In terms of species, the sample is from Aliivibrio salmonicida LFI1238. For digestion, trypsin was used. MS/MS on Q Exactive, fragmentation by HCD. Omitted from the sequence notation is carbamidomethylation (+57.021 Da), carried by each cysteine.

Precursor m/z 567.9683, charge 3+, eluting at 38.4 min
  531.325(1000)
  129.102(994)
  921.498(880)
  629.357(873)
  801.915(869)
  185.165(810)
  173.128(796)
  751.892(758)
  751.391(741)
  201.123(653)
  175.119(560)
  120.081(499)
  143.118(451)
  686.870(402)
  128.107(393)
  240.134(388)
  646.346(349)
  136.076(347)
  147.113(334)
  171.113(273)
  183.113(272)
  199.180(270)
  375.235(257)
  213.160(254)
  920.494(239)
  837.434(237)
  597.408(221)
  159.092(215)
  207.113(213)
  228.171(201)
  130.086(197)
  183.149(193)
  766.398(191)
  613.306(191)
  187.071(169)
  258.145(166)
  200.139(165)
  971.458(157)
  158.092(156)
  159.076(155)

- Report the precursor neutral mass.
  The m/z less the proton mass (1.00728), all multiplied by 3, is 1700.883 Da.

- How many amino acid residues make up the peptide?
  15 residues in total.

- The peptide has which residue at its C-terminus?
  R, arginine.

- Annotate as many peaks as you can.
  175.119 (y1+ +R) | 375.235 (y3+ +LS) | 531.325 (y5+ +GV) | 646.346 (y6+ +D) | 629.357 (y11++) | 686.870 (y12++ +N(+0.98)) | 751.391 (y13++ +E) | 801.915 (y14++ +T) | 201.123 (b2+ +VT) | 158.092 (y1-NH3+) | 183.113 (b2-H2O+) | 173.128 (a2+) | 185.165 (internal-VL-CO) | 213.160 (internal-VL) | 159.092 (immonium W) | 751.892 (y13++ M+1)

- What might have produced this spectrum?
  VTEN(+0.98)GRVWLDGVLSR, almost certain